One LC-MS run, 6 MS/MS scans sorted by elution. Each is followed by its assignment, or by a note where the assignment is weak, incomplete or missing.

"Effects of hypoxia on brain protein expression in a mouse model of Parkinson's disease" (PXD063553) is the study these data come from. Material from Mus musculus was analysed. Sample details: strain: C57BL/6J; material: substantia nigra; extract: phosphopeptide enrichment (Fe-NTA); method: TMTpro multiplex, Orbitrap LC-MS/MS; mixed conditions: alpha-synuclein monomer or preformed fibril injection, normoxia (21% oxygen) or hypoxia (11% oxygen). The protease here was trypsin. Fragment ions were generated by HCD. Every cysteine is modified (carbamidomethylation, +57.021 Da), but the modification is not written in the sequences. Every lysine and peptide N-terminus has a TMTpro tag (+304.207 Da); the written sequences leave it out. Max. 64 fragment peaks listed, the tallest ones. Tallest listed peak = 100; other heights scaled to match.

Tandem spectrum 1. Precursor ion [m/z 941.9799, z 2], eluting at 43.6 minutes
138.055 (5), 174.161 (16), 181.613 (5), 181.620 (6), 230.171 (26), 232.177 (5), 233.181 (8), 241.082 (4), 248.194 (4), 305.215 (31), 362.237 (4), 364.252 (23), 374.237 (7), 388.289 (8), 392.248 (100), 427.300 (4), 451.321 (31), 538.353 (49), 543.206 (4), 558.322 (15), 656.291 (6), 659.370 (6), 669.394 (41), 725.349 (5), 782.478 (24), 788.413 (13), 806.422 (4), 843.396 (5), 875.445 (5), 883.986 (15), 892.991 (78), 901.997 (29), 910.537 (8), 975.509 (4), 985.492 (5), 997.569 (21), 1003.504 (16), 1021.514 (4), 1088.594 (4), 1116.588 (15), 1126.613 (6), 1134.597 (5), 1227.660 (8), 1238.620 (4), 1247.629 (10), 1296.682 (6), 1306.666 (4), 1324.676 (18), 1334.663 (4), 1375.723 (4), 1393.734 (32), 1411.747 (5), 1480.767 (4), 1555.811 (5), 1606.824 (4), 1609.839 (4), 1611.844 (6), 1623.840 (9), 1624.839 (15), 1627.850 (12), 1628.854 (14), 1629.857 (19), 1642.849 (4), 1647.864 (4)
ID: SPS(ph)TESQLMSK
Match confidence: 90%
Also possible: S(ph)PSTESQLMSK (prob. 5%)
Too few site-determining ions to place the modification firmly.
Bond coverage: 9 of 10; Order taken from the database: P2-S3
Interpreted peaks for the leading candidate: 451.321 -> y1 | 538.353 -> y2 | 669.394 -> y3 | 782.478 -> y4 | 910.537 -> y5 | 997.569 -> y6 | 1126.613 -> y7 | 1227.660 -> y8 | 392.248 -> b1 | 1296.682 -> y9-H3PO4 | 1393.734 -> y10-H3PO4 | 558.322 -> b3-H3PO4 | 659.370 -> b4-H3PO4 | 788.413 -> b5-H3PO4 | 875.445 -> b6-H3PO4 | 1003.504 -> b7-H3PO4 | 1116.588 -> b8-H3PO4 | 1247.629 -> b9-H3PO4 | 1334.663 -> b10-H3PO4 | 364.252 -> a1 | 892.991 -> precursor-H3PO4 2+ | 305.215 -> cleaved tag

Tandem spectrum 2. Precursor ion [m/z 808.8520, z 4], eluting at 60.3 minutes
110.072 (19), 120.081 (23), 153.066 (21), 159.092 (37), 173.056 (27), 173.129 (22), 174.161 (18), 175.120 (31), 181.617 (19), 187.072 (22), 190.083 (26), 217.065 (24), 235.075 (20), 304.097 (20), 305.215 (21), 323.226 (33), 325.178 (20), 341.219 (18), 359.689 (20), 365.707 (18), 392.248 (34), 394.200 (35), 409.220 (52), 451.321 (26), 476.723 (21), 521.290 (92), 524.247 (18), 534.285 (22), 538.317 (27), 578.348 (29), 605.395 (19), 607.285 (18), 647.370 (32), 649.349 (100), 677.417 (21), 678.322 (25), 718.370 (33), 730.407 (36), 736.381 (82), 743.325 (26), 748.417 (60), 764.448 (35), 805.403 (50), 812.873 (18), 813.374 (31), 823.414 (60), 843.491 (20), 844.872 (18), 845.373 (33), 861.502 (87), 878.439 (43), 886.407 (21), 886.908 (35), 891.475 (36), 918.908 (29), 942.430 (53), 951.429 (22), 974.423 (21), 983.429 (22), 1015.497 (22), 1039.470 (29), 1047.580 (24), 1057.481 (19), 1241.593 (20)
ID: SEQSSM(ox)SIEFGQES(ph)PEHSLAM(ox)DFSR
Match confidence: 85%
Also possible: anything else (prob. 15%)
Bond coverage: 10 of 24; Order taken from the database: M6-S7, I8-H17, S18-M21, F23-S24
Interpreted peaks: 175.120 -> y1 | 409.220 -> y3 | 524.247 -> y4 | 942.430 -> y8 | 392.248 -> b1 | 521.290 -> b2 | 649.349 -> b3 | 736.381 -> b4 | 823.414 -> b5 | 1057.481 -> b7 | 607.285 -> y5-CH4SO | 678.322 -> y6-CH4SO | 878.439 -> y8-CH4SO | 1015.497 -> y9-CH4SO | 1241.593 -> y11-CH4SO | 844.872 -> y15-H3PO4 2+ | 718.370 -> b4-H2O | 805.403 -> b5-H2O | 1039.470 -> b7-H2O | 110.072 -> immonium H | 120.081 -> immonium F | 305.215 -> cleaved tag | 845.373 -> y15-H3PO4 2+ iso1
Probably co-isolated: DNLTLWTSDQQDEEAGEGN, 3+, precursor 809.37. Ions: 190.083 -> y2 | 534.285 -> b2 | 647.370 -> b3 | 748.417 -> b4 | 861.502 -> b5 | 1047.580 -> b6

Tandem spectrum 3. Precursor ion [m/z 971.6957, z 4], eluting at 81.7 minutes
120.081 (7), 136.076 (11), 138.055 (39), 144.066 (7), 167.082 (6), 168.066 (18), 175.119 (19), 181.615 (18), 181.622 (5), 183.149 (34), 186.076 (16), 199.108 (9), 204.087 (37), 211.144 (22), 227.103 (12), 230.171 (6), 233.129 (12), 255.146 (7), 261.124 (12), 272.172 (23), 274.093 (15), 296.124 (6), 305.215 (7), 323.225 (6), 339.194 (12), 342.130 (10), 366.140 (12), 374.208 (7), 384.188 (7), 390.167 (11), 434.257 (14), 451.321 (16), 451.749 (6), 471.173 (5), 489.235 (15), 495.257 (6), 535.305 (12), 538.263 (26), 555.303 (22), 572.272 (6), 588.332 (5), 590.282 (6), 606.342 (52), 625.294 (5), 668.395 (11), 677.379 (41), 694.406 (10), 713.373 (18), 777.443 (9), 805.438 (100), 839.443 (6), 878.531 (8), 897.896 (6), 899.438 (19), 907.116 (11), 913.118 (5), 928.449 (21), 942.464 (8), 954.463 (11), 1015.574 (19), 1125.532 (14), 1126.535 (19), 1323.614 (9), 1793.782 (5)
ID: ETAAQPLPLYDTPYEPEDEGAS(ph)PEGEGTPWPR
Match confidence: 25%
Also possible: ETAAQPLPLYDTPY(ph)EPEDEGASPEGEGTPWPR (prob. 20%); ETAAQPLPLY(ph)DTPYEPEDEGASPEGEGTPWPR (prob. 20%); ETAAQPLPLYDT(ph)PYEPEDEGASPEGEGTPWPR (prob. 20%)
Too few site-determining ions to place the modification firmly.
Interpreted peaks for the leading candidate: 175.119 -> y1 | 272.172 -> y2 | 555.303 -> y4 | 713.373 -> y6 | 899.438 -> y8 | 1125.532 -> y10 | 434.257 -> b1 | 535.305 -> b2 | 606.342 -> b3 | 677.379 -> b4 | 805.438 -> b5 | 1015.574 -> b7 | 255.146 -> y2-NH3 | 588.332 -> b3-H2O | 777.443 -> a5 | 342.130 -> int PED | 374.208 -> int PLY | 390.167 -> int PYE | 471.173 -> int EPED | 489.235 -> int PLYD | 590.282 -> int PLYDT | 136.076 -> immonium Y | 305.215 -> cleaved tag

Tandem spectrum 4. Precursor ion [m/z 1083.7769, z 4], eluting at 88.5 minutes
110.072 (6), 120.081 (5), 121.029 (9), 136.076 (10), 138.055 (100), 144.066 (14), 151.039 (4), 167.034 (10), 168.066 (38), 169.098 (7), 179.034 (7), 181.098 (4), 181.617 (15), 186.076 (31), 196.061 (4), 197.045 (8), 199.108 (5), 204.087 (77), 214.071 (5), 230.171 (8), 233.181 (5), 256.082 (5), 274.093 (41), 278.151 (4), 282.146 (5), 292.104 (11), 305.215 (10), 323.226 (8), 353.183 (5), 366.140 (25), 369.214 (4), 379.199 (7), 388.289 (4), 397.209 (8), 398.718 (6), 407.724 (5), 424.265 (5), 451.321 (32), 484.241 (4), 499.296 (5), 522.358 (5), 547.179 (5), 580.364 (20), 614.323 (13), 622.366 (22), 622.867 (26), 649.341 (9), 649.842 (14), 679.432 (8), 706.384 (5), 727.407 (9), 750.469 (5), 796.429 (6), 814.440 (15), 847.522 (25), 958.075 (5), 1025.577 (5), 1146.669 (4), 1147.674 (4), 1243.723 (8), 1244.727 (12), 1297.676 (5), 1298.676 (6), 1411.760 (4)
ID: GHDLSPLASDILTNTS(ph)GSMDEGDDYLPPTTPAVEK
Match confidence: 25%
Also possible: GHDLSPLASDILTNTSGS(ph)MDEGDDYLPPTTPAVEK (prob. 25%); GHDLSPLASDILT(ph)NTSGSMDEGDDYLPPTTPAVEK (prob. 10%); GHDLSPLASDILTNTSGSMDEGDDY(ph)LPPTTPAVEK (prob. 10%); anything else (prob. 30%)
Too few site-determining ions to place the modification firmly.
Interpreted peaks for the leading candidate: 451.321 -> y1 | 580.364 -> y2 | 679.432 -> y3 | 750.469 -> y4 | 847.522 -> y5 | 424.265 -> y5 2+ | 1146.669 -> y8 | 1243.723 -> y9 | 622.366 -> y9 2+ | 499.296 -> b2 | 614.323 -> b3 | 727.407 -> b4 | 814.440 -> b5 | 407.724 -> b5 2+ | 1297.676 -> b10 | 649.341 -> b10 2+ | 796.429 -> b5-H2O | 398.718 -> b5-H2O 2+ | 369.214 -> int SPLA | 397.209 -> int PPTT | 484.241 -> int PLASD | 110.072 -> immonium H | 136.076 -> immonium Y | 305.215 -> cleaved tag | 622.867 -> y9 2+ iso1 | 649.842 -> b10 2+ iso1 | 1147.674 -> y8 iso1 | 1298.676 -> b10 iso1

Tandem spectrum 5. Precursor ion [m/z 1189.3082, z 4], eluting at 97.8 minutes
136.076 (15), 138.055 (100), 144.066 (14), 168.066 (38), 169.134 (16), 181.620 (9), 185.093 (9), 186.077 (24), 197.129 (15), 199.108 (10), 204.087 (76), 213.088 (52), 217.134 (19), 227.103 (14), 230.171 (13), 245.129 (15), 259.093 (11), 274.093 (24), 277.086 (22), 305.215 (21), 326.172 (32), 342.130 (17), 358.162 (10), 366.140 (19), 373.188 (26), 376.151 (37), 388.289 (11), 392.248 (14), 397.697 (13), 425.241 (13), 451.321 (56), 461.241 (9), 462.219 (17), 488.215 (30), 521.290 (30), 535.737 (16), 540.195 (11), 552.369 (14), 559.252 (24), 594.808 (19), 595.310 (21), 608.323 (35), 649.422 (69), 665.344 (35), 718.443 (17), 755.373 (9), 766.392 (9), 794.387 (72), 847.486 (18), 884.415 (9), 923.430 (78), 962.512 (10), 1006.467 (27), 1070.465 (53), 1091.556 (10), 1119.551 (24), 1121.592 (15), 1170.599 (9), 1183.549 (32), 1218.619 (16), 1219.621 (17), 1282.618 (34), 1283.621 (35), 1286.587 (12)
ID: SESGEEM(ox)LVPFQDAPVEVEENTELPDYLPEDES(ph)PTK
Match confidence: 90%
Bond coverage: 13 of 35; Order taken from the database: P10-L28, P29-S33
Interpreted peaks: 451.321 -> y1 | 552.369 -> y2 | 649.422 -> y3 | 1286.587 -> y8 | 392.248 -> b1 | 521.290 -> b2 | 608.323 -> b3 | 665.344 -> b4 | 794.387 -> b5 | 923.430 -> b6 | 1070.465 -> b7 | 1183.549 -> b8 | 1282.618 -> b9 | 718.443 -> y4-H3PO4 | 847.486 -> y5-H3PO4 | 962.512 -> y6-H3PO4 | 1091.556 -> y7-H3PO4 | 594.808 -> y8-H3PO4 2+ | 1006.467 -> b7-CH4SO | 1119.551 -> b8-CH4SO | 1218.619 -> b9-CH4SO | 766.392 -> a5 | 326.172 -> int PVE | 342.130 -> int PED | 358.162 -> int EVE | 373.188 -> int PFQ | 376.151 -> int PDY | 425.241 -> int PVEV | 488.215 -> int PFQD | 559.252 -> int PFQDA | 136.076 -> immonium Y | 305.215 -> cleaved tag | 595.310 -> y8-H3PO4 2+ iso1 | 1219.621 -> b9-CH4SO iso1 | 1283.621 -> b9 iso1

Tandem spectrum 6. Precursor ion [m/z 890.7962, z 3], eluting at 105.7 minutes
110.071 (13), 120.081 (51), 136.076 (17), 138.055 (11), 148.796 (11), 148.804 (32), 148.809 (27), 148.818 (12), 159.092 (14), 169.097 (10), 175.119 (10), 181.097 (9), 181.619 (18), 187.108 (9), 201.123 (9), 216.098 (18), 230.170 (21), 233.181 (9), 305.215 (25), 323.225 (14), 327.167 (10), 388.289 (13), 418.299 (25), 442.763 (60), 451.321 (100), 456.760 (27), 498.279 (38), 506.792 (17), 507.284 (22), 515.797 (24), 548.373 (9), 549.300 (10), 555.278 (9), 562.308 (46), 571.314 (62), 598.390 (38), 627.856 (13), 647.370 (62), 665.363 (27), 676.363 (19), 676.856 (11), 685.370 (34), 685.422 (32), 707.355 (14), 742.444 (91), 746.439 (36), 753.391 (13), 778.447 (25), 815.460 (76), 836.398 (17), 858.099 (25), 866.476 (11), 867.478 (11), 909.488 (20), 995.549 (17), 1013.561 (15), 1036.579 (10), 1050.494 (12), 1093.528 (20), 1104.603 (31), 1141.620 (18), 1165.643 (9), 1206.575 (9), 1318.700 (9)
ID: LGGDVS(ph)PTQIDVSQFGSFK
Match confidence: 99%
Bond coverage: 9 of 18; Order taken from the database: G2-D4, S6-I10, D11-V12, S13-F15
Interpreted peaks: 451.321 -> y1 | 598.390 -> y2 | 685.422 -> y3 | 742.444 -> y4 | 1104.603 -> y7 | 1318.700 -> y9 | 418.299 -> b1 | 647.370 -> b4 | 746.439 -> b5 | 815.460 -> b6-H3PO4 | 1013.561 -> b8-H3PO4 | 1093.528 -> b8-H2O | 1141.620 -> b9-H3PO4 | 327.167 -> int PTQ | 555.278 -> int PTQID | 120.081 -> immonium F | 305.215 -> cleaved tag